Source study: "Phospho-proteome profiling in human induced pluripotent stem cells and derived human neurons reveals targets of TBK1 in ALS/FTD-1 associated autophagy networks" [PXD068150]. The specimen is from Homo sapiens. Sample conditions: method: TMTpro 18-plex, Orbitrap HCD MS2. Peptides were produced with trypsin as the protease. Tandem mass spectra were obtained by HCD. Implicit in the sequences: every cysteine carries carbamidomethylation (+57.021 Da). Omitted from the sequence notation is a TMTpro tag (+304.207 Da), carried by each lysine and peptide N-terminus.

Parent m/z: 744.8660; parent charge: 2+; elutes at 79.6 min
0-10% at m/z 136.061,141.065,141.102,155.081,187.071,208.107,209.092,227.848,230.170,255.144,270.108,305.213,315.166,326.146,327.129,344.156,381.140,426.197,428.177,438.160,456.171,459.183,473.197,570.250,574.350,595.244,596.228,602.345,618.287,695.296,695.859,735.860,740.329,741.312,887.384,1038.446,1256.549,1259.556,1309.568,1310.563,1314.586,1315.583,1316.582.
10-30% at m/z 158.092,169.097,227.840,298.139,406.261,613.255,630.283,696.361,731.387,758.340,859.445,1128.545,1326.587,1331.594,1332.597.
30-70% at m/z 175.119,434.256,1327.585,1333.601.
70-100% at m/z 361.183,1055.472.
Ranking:
1) EPAEQPGDGER, confident, 99%
Theoretical neutral mass: 1487.7177 Da
Mass error: -0.2 ppm
Matched intensity: 63%
Bond coverage: 6 of 10
Observed mass: 1487.717 Da
Residues whose order the peaks leave open: P2-A3, P6-D8, G9-E10
Annotation: 361.183 -> y3 | 1055.472 -> y10 | 434.256 -> b1 | 175.119 -> y1 | 630.283 -> y6 | 859.445 -> b5 | 731.387 -> b4 | 406.261 -> a1 | 758.340 -> y7 | 1128.545 -> b8 | 169.097 -> internal PA | 613.255 -> y6-NH3 | 298.139 -> internal PAE | 158.092 -> y1-NH3 | 270.108 -> internal PGD | 305.213 -> whole tag | 741.312 -> y7-NH3 | 426.197 -> internal PAEQ | 602.345 -> b3 | 456.171 -> internal PGDGE | 344.156 -> y3-NH3 | 187.071 -> internal GE | 735.860 -> p-H2O++ | 740.329 -> y7-H2O | 887.384 -> y8 | 1038.446 -> y10-NH3 | 141.102 -> internal PA-CO | 327.129 -> internal PGDG | 155.081 -> internal PG | 459.183 -> y4-NH3 | 574.350 -> a3